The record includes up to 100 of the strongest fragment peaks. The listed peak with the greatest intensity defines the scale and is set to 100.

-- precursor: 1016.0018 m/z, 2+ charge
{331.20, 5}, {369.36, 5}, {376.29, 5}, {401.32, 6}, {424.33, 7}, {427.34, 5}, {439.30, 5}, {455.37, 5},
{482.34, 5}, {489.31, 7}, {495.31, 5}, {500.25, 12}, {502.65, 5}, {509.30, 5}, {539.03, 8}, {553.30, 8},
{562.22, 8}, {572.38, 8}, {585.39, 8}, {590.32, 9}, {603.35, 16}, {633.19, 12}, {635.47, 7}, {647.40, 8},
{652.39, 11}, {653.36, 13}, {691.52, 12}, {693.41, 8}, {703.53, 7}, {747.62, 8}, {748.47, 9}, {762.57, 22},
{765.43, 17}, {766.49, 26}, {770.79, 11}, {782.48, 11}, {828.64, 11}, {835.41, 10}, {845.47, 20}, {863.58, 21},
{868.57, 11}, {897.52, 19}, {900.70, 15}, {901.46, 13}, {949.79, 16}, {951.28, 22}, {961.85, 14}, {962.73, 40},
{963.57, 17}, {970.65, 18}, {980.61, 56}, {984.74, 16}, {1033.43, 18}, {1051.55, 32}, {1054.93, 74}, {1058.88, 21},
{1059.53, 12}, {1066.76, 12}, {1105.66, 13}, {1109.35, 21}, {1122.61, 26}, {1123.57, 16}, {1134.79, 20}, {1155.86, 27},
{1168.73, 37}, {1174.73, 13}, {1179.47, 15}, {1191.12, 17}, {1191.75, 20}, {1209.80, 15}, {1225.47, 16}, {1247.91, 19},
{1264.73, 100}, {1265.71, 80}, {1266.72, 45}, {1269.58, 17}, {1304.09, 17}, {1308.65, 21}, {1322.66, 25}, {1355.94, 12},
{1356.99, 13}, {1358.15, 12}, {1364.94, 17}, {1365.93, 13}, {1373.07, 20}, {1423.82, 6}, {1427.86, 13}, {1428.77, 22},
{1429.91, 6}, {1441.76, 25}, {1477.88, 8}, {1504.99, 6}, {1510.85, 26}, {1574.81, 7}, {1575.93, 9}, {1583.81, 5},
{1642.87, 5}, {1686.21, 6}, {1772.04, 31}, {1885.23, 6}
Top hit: (fo)-GEFTGTYITAVTATSNEIK - 90%
Elemental formula: C89H139N21O33
Explained intensity: 27%
Bond coverage: 10 of 18
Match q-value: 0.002
From protein: Avidin (AVD, P02701)
Residues: 51-69
Taxon: Gallus gallus
Order not fixed by the main ion series: G1-Y7, T9-A10, S15-N16
Explained peaks:
y6: 691.52
y7: 762.57
y8: 863.58
y9: 962.73
y11: 1134.79
y12: 1247.91
b8: 897.52
b11: 1168.73
b14: 1441.76
b16: 1642.87
b17: 1772.04
b18: 1885.23
b6-H2O: 603.35
b7-H2O: 766.49
b9-H2O: 980.61
b10-H2O: 1051.55
b14-H2O: 1423.82
b15-H2O: 1510.85
a9: 970.65
y9 isotope: 963.57

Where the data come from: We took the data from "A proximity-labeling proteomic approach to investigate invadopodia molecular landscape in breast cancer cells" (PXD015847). Organism: Homo sapiens. Conditions of this sample: strain: MDA-MB-231; material: cells; extract: avidin pulldown of biotinylated proteins. The sample was digested using trypsin. Recorded on LTQ Orbitrap Velos. Fragments were measured at unit resolution, so match them within 0.5 m/z.